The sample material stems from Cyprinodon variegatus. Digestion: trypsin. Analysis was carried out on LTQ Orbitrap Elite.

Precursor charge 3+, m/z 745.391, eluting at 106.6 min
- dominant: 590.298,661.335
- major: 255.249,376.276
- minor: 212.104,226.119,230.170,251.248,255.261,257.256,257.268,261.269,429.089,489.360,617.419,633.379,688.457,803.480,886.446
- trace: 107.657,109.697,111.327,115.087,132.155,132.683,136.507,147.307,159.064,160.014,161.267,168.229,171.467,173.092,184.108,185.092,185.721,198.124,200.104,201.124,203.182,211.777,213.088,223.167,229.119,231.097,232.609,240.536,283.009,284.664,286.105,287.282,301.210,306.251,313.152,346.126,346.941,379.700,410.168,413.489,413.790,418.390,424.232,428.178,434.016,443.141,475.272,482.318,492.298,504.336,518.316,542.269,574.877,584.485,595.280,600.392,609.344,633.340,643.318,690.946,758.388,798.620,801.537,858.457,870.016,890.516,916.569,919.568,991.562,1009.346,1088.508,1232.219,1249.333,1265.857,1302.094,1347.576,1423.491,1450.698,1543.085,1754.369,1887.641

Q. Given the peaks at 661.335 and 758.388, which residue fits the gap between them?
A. The difference is 97.053, which corresponds to proline (P), residue mass 97.053.

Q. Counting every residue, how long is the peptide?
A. Residues: 17.

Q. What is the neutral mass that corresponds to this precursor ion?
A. With 1.00728 as the proton mass, (m/z − 1.00728) × 3 = 2233.151 Da.

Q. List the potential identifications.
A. (+229.16)-ASSDAPQSDTEDLAQLK(+229.16)
Match confidence: confident
Competing matches: none in contention

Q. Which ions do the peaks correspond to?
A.
| m/z | ion |
|---|---|
| 198.124 | internal PQ-CO |
| 200.104 | internal AQ |
| 201.124 | internal DL-CO |
| 213.088 | internal TE-H2O |
| 226.119 | internal PQ |
| 229.119 | internal DL |
| 230.170 | cleaved tag |
| 231.097 | internal TE |
| 301.210 | b1 |
| 313.152 | internal PQS |
| 346.126 | internal DTE |
| 376.276 | y1 |
| 428.178 | internal PQSD |
| 475.272 | b3 |
| 489.360 | y2 |
| 590.298 | b4 |
| 600.392 | y3-NH3 |
| 617.419 | y3 |
| 633.340 | a5 |
| 661.335 | b5 |
| 688.457 | y4 |
| 758.388 | b6 |
| 801.537 | y5 |
| 858.457 | a7 |
| 886.446 | b7 |
| 916.569 | y6 |
| 1088.508 | b9 |

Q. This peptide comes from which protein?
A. Ribosome binding protein 1a (A0A3Q2ECP7), residues 1051 to 1067; it is shared, with other genes numbering 1.

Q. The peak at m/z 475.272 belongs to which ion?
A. The annotation at m/z 475.272 is b3, which stands for the first 3 residues (ASS), charge 1+.

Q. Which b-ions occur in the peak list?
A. b1, b3, b4, b5, b6, b7 and b9.